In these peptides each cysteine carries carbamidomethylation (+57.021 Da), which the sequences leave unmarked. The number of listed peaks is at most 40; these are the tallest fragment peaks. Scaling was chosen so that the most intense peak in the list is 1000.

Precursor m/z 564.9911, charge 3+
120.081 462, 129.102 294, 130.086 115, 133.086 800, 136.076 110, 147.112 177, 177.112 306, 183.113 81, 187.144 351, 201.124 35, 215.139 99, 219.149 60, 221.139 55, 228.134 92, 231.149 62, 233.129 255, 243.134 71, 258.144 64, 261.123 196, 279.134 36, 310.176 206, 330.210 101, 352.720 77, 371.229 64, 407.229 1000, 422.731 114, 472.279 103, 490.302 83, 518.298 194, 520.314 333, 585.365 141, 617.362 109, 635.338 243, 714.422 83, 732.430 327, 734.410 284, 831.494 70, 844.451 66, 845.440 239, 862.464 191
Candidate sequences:
- TLKELFVQVDLPYK - 99%
Precursor mass error: +1.0 ppm
Matched intensity: 77%
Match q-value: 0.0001
Protein match: Complement component C3 (DPMN_128616, A0A9D4H4B5)
Location: 818-831
Species: Dreissena polymorpha
Measured neutral mass: 1691.951 Da
Matched peaks: 120.081 (imm(F)) | 129.102 (y1-H2O) | 130.086 (y1-NH3) | 136.076 (imm(Y)) | 147.112 (y1) | 187.144 (a2) | 215.139 (b2) | 228.134 (internal VQ) | 233.129 (internal PY-CO) | 243.134 (internal EL) | 258.144 (internal KE) | 261.123 (internal PY) | 310.176 (y2) | 371.229 (internal LKE) | 407.229 (y3) | 422.731 (y7-H2O++) | 472.279 (b4) | 518.298 (internal KELF) | 520.314 (y4) | 585.365 (b5) | 635.338 (y5) | 714.422 (b6-H2O) | 732.430 (b6) | 734.410 (y6) | 831.494 (b7) | 844.451 (y7-H2O) | 845.440 (y7-NH3) | 862.464 (y7)

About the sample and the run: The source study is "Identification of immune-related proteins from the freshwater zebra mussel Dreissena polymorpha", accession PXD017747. Taxonomy: Dreissena polymorpha. The digesting enzyme was trypsin. The mass spectrometer was Q Exactive HF.